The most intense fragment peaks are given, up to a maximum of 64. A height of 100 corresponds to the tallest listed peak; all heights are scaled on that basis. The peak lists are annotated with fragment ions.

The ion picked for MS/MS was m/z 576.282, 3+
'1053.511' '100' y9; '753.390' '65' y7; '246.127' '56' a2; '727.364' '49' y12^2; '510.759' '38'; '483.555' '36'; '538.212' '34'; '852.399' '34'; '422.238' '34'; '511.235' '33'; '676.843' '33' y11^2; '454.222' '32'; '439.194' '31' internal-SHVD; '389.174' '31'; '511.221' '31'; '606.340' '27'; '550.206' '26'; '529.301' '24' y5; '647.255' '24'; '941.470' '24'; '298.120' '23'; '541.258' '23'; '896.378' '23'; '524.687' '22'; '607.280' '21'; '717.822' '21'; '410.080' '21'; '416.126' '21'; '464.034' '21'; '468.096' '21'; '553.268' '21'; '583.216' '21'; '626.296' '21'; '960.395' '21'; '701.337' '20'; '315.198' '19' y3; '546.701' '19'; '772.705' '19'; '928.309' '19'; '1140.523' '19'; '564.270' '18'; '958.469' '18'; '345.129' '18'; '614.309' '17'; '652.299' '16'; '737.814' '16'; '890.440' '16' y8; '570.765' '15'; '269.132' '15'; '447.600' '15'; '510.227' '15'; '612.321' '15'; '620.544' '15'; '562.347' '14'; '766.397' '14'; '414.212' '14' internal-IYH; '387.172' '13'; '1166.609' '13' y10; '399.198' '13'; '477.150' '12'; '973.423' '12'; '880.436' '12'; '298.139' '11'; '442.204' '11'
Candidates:
1. C[+57.0215]LTWIYHSHVDAPK | 0.99
Share of listed intensity explained: 28%
Protein: ferroxidase (hephl1a, A0A6P6LAU2)
Location: 177-190
Precursor neutral mass: 1725.824 Da

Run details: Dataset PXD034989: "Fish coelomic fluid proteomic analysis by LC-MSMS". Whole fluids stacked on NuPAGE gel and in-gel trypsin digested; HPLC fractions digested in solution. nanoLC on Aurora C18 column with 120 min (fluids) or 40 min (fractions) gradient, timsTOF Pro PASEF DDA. Proteins were digested with trypsin. Instrument used: timsTOF Pro.